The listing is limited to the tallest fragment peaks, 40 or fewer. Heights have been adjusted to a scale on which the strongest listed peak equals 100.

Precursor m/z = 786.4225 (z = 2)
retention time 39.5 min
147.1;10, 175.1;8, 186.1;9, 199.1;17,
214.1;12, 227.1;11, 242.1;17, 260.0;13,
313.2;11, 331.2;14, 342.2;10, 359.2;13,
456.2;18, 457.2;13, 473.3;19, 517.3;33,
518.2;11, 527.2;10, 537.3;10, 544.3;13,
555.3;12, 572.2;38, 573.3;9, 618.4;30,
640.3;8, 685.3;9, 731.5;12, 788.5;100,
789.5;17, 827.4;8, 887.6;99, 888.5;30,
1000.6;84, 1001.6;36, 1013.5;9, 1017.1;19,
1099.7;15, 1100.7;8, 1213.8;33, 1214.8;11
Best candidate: DSGVNVIVGLTPSSAR
ID confidence: 99%
PTMs: none; Theoretical neutral mass: 1570.8315 Da; Mass error: -0.7 ppm; Cleavages seen: 9 of 15; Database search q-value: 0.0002; Protein: Ketol-acid reductoisomerase (NADP(+)) (ilvC, B8I1T8); Residues: 38-53; Neutral mass: 1570.830 Da; Residues whose order the peaks leave open: D1-G3, P12-R16
Matched peaks: 788.5 -> y8, 887.6 -> y9, 1000.6 -> y10, 572.2 -> b6, 1001.6 -> y10 iso1, 1213.8 -> y12, 517.3 -> y5, 888.5 -> y9 iso1, 618.4 -> y6, 473.3 -> b5, 456.2 -> b5-NH3, 789.5 -> y8 iso1, 242.1 -> b3-H2O, 1099.7 -> y11, 331.2 -> a4, 359.2 -> b4, 260.0 -> b3, 544.3 -> a6, 555.3 -> b6-NH3, 731.5 -> y7, 518.2 -> y5 iso1, 1214.8 -> y12 iso1, 342.2 -> b4-NH3, 186.1 -> b2-NH3, 685.3 -> b7 or y14 2+, 573.3 -> b6 iso1, 175.1 -> a2 or y1, 1100.7 -> y11 iso1

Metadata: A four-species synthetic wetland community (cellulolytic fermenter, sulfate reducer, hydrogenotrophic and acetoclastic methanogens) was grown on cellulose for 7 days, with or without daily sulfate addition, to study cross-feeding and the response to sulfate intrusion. The sample: organism: Ruminiclostridium cellulolyticum + Desulfovibrio vulgaris + Methanospirillum hungatei + Methanosaeta concilii; strain: H10 + Hildenborough + JF-1 + GP6; material: cells (quad-culture cell pellet); medium: modified VM medium with 10 g/L cellulose. Protease for the digest: trypsin. Fragmentation was carried out by HCD, with LTQ Orbitrap Elite as the instrument. Fragment tolerance: 0.5 m/z.